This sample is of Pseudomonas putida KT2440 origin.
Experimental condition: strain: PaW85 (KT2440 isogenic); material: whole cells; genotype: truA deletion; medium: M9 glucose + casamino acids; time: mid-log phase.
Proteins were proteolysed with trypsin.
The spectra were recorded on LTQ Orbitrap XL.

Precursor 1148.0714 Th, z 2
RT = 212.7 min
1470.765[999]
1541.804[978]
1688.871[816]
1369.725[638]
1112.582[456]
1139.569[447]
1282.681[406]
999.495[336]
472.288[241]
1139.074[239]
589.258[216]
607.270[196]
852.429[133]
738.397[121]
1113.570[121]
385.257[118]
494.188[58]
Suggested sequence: ESYNLFATSGILFNHESPLR
Certainty: 0.50
Runners-up: ESYNIFATSGILFNHESPLR (prob. 0.50)
Annotation (first sequence):
1470.765 → y13
1541.804 → y14
1688.871 → y15
1369.725 → y12
1112.582 → y9
1139.569 → parent-NH3 2+
1282.681 → y11
999.495 → y8
472.288 → y4
1139.074 → parent-H2O 2+
589.258 → b5-H2O
607.270 → b5
852.429 → y7
738.397 → y6
385.257 → y3
494.188 → b4